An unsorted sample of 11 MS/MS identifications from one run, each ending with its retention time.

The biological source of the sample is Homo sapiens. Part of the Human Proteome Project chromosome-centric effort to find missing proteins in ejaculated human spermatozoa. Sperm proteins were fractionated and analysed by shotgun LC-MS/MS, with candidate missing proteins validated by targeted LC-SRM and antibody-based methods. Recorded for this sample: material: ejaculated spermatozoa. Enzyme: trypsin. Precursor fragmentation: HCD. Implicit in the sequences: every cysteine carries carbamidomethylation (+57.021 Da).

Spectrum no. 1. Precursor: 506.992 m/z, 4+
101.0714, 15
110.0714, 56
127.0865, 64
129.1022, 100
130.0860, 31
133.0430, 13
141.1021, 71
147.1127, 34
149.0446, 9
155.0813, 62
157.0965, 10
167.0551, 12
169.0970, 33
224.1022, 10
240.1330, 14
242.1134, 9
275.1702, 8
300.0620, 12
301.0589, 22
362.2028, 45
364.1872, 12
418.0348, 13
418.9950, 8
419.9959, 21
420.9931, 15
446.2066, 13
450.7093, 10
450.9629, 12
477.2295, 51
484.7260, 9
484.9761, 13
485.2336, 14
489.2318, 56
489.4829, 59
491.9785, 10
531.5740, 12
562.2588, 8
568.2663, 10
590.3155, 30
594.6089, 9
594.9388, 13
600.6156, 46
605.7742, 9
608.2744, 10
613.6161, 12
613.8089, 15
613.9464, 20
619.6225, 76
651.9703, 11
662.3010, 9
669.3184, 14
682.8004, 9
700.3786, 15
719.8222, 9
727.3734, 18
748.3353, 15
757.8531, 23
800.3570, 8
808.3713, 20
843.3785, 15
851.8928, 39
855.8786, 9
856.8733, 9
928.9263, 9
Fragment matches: 147.11 (y1), 275.17 (y2), 362.20 (y3), 477.23 (y4), 590.32 (y5), 727.37 (y6), 364.19 (y6^2), 613.81 (y10^2), 757.85 (y12^2), 808.37 (y13^2), 851.89 (y14^2), 568.27 (y14^3), 600.62 (y15^3), 928.93 (y16^2), 619.62 (y16^3), 651.97 (y17^3), 489.23 (y17^4), 169.10 (b2), 129.10 (y1-H2O), 130.09 (y1-NH3), 669.32 (y11-NH3^2), 843.38 (y14-NH3^2), 141.10 (a2), 127.09 (int(PG-CO)), 155.08 (int(PG)), 224.10 (int(GPS-H2O)), 242.11 (int(GPS)), 101.07 (imm(Q)), 110.07 (imm(H)), 133.04 (imm(C(cam))), 489.48 (y17^4 iso1)
Top hit: APGPSTCQKENQHLDSQK (prob. 0.99)
RT: 27.8 min

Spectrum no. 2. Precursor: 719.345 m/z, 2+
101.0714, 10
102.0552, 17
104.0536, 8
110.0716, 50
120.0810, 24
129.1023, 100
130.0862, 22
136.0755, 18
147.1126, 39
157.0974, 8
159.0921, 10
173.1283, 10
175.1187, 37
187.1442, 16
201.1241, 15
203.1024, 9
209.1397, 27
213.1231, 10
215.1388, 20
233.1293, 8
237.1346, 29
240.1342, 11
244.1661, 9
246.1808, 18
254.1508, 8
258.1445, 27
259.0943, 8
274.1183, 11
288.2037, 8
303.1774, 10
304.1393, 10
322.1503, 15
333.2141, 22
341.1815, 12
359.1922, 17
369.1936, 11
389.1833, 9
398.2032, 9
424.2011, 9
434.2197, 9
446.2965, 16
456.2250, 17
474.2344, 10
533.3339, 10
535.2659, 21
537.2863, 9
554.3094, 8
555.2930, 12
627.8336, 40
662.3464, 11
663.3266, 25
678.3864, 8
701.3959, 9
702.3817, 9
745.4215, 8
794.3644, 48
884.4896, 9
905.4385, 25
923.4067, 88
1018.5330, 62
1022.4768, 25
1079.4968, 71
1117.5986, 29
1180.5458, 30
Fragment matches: 175.12 (y1), 303.18 (y2), 434.22 (y3), 535.27 (y4), 663.33 (y5), 794.36 (y6), 923.41 (y7), 1022.48 (y8), 1079.50 (y9), 1180.55 (y10), 258.14 (b3), 359.19 (b4), 240.13 (b3-H2O), 341.18 (b4-H2O), 398.20 (b5-H2O), 101.07 (imm(Q)), 102.06 (imm(E)), 104.05 (imm(M))
Top hit: SGLTGVEMQTMQR (prob. 0.99)
RT: 123.6 min

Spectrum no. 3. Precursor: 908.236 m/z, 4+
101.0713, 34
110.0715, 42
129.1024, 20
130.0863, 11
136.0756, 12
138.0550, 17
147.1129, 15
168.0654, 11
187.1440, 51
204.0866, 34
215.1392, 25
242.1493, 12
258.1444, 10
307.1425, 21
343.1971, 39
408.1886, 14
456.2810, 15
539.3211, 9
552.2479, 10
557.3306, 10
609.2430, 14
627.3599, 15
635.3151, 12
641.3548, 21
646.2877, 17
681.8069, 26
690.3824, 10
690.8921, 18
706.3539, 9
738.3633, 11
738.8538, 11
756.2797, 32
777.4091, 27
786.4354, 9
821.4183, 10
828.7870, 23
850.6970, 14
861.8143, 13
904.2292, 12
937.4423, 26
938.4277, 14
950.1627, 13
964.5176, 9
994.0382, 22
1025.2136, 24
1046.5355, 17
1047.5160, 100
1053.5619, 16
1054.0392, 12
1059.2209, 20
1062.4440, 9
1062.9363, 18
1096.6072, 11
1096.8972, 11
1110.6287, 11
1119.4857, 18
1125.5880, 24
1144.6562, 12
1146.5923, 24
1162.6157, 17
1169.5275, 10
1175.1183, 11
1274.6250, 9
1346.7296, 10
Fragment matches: 147.11 (y1), 307.14 (y2), 408.19 (y3), 635.32 (y5), 821.42 (y7), 1047.52 (y9), 1146.59 (y10), 1274.63 (y11), 706.35 (y12^2), 1053.56 (y20^2), 1125.59 (y22^2), 1175.12 (y23^2), 950.16 (y27^3), 1025.21 (y29^3), 215.14 (b2), 343.20 (b3), 456.28 (b4), 557.33 (b5), 1144.66 (b10), 641.35 (b11^2), 690.89 (b12^2), 828.79 (b24^3), 861.81 (b25^3), 129.10 (y1-H2O), 130.09 (y1-NH3), 539.32 (b5-H2O), 187.14 (a2), 242.15 (int(LQ)), 258.14 (int(ISG)), 101.07 (imm(Q)), 110.07 (imm(H))
Top hit: TLQLTPKPQHHVGSPGIISGLGHQVPESVNLTCK (prob. 0.99)
RT: 160.7 min

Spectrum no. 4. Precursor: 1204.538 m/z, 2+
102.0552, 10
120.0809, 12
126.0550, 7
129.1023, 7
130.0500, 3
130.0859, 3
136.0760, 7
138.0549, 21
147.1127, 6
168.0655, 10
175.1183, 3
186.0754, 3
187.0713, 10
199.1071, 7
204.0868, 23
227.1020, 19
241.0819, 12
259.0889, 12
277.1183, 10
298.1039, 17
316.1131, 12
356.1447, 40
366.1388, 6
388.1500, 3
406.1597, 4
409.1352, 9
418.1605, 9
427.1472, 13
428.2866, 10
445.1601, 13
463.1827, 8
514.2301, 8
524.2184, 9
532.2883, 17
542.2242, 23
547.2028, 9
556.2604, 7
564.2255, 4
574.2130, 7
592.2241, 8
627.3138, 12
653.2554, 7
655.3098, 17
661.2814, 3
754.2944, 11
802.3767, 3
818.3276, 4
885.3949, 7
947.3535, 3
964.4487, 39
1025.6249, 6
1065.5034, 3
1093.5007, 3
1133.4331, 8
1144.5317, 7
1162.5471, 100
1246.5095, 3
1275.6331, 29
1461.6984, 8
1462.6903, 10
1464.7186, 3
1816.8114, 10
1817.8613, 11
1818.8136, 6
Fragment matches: 147.11 (y1), 524.22 (y4), 653.26 (y5), 964.45 (y8), 1065.50 (y9), 1162.55 (y10), 1275.63 (y11), 1461.70 (y12), 187.07 (b2), 316.11 (b3), 445.16 (b4), 592.22 (b5), 818.33 (b7), 947.35 (b8), 1133.43 (b9), 1246.51 (b10), 129.10 (y1-H2O), 130.09 (y1-NH3), 1144.53 (y10-H2O), 298.10 (b3-H2O), 427.15 (b4-H2O), 574.21 (b5-H2O), 102.06 (a1), 564.23 (a5), 199.11 (int(PT)), 227.10 (int(PE)), 277.12 (int(EF)), 356.14 (int(PEE)), 388.15 (int(EEF-H2O)), 406.16 (int(EEF)), 463.18 (int(GEEF)), 542.22 (int(PEEW)), 556.26 (int(PLTED)), 655.31 (int(PEEWL)), 120.08 (imm(F)), 1462.69 (y12 iso1)
Top hit: EGEEFPEEWLPTPLTEDMMK (prob. 0.99)
RT: 244.4 min

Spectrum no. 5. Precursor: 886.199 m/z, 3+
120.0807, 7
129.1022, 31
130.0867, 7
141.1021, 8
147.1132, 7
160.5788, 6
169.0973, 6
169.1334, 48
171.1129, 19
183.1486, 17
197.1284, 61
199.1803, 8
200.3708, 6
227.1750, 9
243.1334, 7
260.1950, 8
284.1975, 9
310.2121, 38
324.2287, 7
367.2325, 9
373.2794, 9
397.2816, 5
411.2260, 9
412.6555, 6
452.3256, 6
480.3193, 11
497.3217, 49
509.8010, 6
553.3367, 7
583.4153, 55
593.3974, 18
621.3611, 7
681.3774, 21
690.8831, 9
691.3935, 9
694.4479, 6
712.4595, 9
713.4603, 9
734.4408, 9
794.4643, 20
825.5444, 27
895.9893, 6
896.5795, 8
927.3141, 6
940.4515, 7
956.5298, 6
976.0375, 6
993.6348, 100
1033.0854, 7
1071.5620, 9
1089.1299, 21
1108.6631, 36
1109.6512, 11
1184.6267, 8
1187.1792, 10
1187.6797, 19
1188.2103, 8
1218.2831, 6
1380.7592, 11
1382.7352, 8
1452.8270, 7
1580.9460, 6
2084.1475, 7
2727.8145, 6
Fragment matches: 147.11 (y1), 260.20 (y2), 373.28 (y3), 583.42 (y5), 712.46 (y6), 825.54 (y7), 896.58 (y8), 993.63 (y9), 497.32 (y9^2), 1108.66 (y10), 976.04 (y17^2), 1089.13 (y19^2), 1187.18 (y21^2), 171.11 (b2), 284.20 (b3), 480.32 (b5), 593.40 (b6), 129.10 (y1-H2O), 130.09 (y1-NH3), 694.45 (y6-H2O), 452.33 (a5), 141.10 (int(PA-CO)), 169.10 (int(PA)), 169.13 (int(PV-CO)), 197.13 (int(PV)), 199.18 (int(LL-CO)), 227.18 (int(LL)), 243.13 (int(LE)), 310.21 (int(LPV)), 324.23 (int(PIL)), 367.23 (int(GLPV)), 411.23 (int(PALE)), 621.36 (int(PALEPI)), 681.38 (int(PVLLEE)), 1187.68 (y21^2 iso1)
Top hit: LGLPVLLEELKETLDPALEPILLK (prob. 0.99)
RT: 299.4 min

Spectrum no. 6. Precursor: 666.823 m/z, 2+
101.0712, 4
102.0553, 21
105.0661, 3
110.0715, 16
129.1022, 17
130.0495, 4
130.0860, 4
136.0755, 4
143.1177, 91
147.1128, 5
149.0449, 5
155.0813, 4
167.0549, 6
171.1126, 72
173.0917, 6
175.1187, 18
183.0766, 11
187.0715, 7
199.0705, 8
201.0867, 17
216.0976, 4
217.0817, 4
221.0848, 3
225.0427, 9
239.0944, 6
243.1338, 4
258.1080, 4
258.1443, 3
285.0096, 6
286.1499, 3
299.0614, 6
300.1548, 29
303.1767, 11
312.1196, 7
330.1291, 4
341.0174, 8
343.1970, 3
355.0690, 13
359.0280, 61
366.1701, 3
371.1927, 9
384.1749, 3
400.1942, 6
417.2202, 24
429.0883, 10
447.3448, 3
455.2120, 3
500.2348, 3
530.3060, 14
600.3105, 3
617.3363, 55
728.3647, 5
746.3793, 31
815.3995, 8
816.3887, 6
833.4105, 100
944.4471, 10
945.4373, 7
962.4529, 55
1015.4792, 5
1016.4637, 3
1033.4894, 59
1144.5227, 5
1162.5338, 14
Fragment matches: 175.12 (y1), 303.18 (y2), 417.22 (y3), 530.31 (y4), 617.34 (y5), 746.38 (y6), 833.41 (y7), 962.45 (y8), 1033.49 (y9), 1162.53 (y10), 171.11 (b2), 300.15 (b3), 371.19 (b4), 500.23 (b5), 286.15 (y2-NH3), 400.19 (y3-NH3), 600.31 (y5-NH3), 728.36 (y6-H2O), 815.40 (y7-H2O), 816.39 (y7-NH3), 944.45 (y8-H2O), 1015.48 (y9-H2O), 1016.46 (y9-NH3), 1144.52 (y10-H2O), 143.12 (a2), 343.20 (a4), 173.09 (int(EA-CO)), 183.08 (int(EA-H2O)), 199.07 (int(ES-H2O)), 201.09 (int(EA)), 217.08 (int(ES)), 243.13 (int(LE)), 312.12 (int(EAE-H2O)), 330.13 (int(EAE)), 101.07 (imm(Q)), 102.06 (imm(E))
Top hit: GLEAESESLNQR (prob. 0.99)
RT: 80.9 min

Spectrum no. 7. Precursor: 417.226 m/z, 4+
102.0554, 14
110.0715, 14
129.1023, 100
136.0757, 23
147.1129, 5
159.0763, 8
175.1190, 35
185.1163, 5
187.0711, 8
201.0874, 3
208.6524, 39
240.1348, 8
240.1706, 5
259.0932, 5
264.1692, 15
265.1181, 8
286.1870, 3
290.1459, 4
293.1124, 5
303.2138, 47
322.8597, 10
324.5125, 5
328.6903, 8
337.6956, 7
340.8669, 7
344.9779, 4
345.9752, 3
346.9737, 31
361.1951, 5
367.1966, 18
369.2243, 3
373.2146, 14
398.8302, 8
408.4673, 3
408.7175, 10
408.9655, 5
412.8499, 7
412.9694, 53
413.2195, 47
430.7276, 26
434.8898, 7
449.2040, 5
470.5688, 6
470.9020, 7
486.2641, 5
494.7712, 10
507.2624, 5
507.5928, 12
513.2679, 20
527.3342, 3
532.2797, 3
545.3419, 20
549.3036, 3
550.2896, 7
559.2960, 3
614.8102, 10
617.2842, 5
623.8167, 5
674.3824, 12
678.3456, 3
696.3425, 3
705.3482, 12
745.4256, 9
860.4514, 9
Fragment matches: 175.12 (y1), 303.21 (y2), 208.65 (y3^2), 545.34 (y4), 674.38 (y5), 337.70 (y5^2), 745.43 (y6), 373.21 (y6^2), 860.45 (y7), 430.73 (y7^2), 494.77 (y8^2), 559.30 (y9^2), 623.82 (y10^2), 705.35 (y11^2), 470.57 (y11^3), 513.27 (y12^3), 129.10 (b2^2), 549.30 (b4), 678.35 (b5), 286.19 (y2-NH3), 527.33 (y4-H2O), 264.17 (y4-H2O^2), 328.69 (y5-H2O^2), 486.26 (y8-NH3^2), 550.29 (y9-H2O^2), 614.81 (y10-H2O^2), 696.34 (y11-H2O^2), 240.17 (b2-NH3), 532.28 (b4-NH3), 617.28 (b10-NH3^2), 412.97 (precursor-NH3^4), 159.08 (int(DA-CO)), 187.07 (int(DA)), 201.09 (int(AE)), 259.09 (int(EE)), 265.12 (int(YE-CO)), 293.11 (int(YE)), 102.06 (imm(E)), 136.08 (imm(Y)), 413.22 (precursor-NH3^4 iso1), 470.90 (y11^3 iso1)
Top hit: KKYEEKDAEEIKR (prob. 0.99)
RT: 22.7 min

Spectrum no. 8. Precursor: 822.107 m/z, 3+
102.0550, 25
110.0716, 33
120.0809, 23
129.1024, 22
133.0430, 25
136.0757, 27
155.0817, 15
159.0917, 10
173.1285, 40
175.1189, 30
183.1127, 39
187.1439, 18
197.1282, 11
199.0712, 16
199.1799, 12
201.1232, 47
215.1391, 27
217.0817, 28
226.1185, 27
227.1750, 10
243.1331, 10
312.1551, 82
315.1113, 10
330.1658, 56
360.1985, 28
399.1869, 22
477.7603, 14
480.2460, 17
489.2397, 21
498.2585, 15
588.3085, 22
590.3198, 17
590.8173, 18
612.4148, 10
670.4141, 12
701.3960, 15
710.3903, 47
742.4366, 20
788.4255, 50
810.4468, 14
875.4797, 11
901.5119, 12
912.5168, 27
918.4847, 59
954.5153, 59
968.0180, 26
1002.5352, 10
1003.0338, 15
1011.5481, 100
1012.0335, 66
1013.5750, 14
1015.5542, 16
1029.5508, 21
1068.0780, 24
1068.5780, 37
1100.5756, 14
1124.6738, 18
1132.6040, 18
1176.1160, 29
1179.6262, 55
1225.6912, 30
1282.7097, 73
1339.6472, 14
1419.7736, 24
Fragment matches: 175.12 (y1), 360.20 (y3), 489.24 (y4), 588.31 (y5), 701.40 (y6), 788.43 (y7), 901.51 (y8), 1015.55 (y9), 1225.69 (y11), 1282.71 (y12), 1419.77 (y13), 710.39 (y13^2), 810.45 (y15^2), 918.48 (y17^2), 968.02 (y18^2), 1068.08 (y20^2), 1132.60 (y21^2), 1176.12 (y22^2), 201.12 (b2), 330.17 (b3), 1002.54 (y19-H2O^2), 183.11 (b2-H2O), 312.16 (b3-H2O), 173.13 (a2), 155.08 (int(GP)), 199.07 (int(SE-H2O)), 215.14 (int(EL-CO)), 217.08 (int(SE)), 243.13 (int(EL)), 102.06 (imm(E)), 110.07 (imm(H)), 1003.03 (y19-H2O^2 iso1), 1068.58 (y20^2 iso1)
Top hit: ISELSVSESIHGPLNISLVEGQR (prob. 0.99)
RT: 203.3 min

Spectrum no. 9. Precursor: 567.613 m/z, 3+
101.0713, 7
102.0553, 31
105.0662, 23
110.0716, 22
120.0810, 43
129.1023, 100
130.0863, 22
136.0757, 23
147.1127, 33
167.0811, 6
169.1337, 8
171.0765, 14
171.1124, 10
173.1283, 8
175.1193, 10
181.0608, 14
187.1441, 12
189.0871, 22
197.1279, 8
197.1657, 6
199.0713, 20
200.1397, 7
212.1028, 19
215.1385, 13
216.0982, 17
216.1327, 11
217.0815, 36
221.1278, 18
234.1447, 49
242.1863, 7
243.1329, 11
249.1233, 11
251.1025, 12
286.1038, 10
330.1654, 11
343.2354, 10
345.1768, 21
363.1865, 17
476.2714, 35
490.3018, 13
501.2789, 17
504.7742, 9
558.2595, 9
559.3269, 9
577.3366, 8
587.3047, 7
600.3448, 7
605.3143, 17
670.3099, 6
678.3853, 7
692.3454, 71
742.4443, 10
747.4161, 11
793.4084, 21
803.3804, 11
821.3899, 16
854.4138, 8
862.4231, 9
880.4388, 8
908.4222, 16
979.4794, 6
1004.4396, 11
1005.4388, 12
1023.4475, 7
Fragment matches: 147.11 (y1), 234.14 (y2), 363.19 (y3), 476.27 (y4), 605.31 (y5), 692.35 (y6), 821.39 (y7), 908.42 (y8), 1023.45 (y9), 242.19 (b2), 343.24 (b3), 490.30 (b4), 577.34 (b5), 678.39 (b6), 793.41 (b7), 880.44 (b8), 129.10 (y1-H2O), 130.09 (y1-NH3), 216.13 (y2-H2O), 345.18 (y3-H2O), 587.30 (y5-H2O), 803.38 (y7-H2O), 1005.44 (y9-H2O), 559.33 (b5-H2O), 862.42 (b8-H2O), 171.08 (int(ST-H2O)), 187.14 (int(IT-CO)), 189.09 (int(ST)), 197.13 (int(IT-H2O)), 199.07 (int(TD-H2O)), 215.14 (int(IT)), 217.08 (int(TD)), 221.13 (int(TF-CO)), 243.13 (int(EL)), 249.12 (int(TF)), 330.17 (int(SEL)), 102.06 (imm(E)), 120.08 (imm(F))
Top hit: KITFSTDSESELESK (prob. 0.99)
RT: 109.3 min

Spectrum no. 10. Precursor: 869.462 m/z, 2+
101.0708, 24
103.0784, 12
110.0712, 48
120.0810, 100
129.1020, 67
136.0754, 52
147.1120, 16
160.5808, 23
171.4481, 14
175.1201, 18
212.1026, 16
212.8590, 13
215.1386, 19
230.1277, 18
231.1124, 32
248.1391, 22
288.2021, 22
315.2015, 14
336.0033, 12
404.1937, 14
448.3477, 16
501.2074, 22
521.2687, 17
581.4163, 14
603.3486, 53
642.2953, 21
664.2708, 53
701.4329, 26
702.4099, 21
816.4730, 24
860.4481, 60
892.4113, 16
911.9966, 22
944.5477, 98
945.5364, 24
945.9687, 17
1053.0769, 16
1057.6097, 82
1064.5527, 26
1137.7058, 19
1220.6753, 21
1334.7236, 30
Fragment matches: 175.12 (y1), 288.20 (y2), 603.35 (y5), 702.41 (y6), 944.55 (y8), 1057.61 (y9), 1220.68 (y10), 1334.72 (y11), 404.19 (b3), 501.21 (b4-NH3), 664.27 (b5-NH3), 101.07 (a1), 248.14 (a2), 860.45 (precursor-H2O^2), 120.08 (imm(F)), 136.08 (imm(Y))
Top hit: QFQNYIELVVSELR (prob. 0.99)
RT: 263.9 min

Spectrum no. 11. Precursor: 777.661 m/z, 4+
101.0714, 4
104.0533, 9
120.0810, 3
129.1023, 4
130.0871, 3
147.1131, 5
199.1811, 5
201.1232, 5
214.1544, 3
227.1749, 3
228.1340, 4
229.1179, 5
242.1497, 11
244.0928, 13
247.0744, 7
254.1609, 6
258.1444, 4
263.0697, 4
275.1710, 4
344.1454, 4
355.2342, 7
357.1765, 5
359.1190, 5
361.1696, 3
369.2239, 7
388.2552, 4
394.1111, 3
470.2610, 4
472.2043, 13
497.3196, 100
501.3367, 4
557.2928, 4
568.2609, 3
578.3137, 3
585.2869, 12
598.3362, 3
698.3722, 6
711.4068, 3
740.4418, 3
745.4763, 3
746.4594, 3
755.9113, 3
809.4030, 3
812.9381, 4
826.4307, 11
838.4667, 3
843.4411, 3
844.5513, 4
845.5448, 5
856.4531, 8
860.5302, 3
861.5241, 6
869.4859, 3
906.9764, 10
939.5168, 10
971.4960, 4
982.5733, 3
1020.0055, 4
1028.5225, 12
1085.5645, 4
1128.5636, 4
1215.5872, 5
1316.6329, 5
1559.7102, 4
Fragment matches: 147.11 (y1), 497.32 (y4), 740.44 (y6), 869.49 (y7), 982.57 (y8), 598.34 (y10^2), 755.91 (y13^2), 812.94 (y14^2), 856.45 (y15^2), 906.98 (y16^2), 971.50 (y17^2), 1028.52 (y18^2), 229.12 (b2), 344.15 (b3), 472.20 (b4), 585.29 (b5), 698.37 (b6), 826.43 (b7), 939.52 (b8), 129.10 (y1-H2O), 130.09 (y1-NH3), 1020.01 (y18-NH3^2), 568.26 (b5-NH3), 809.40 (b7-NH3), 201.12 (a2), 557.29 (a5), 199.18 (int(IL-CO)), 214.15 (int(QI-CO)), 227.17 (int(IL)), 228.13 (int(LN)), 242.15 (int(QI)), 244.09 (int(DQ)), 254.16 (int(PR)), 258.14 (int(EK)), 355.23 (int(QIL)), 357.18 (int(DQI)), 359.12 (int(DDQ)), 470.26 (int(DQIL)), 101.07 (imm(Q))
Top hit: LDDQILQLLNETSNSIDNVLEKDPRPK (prob. 0.99)
RT: 254.8 min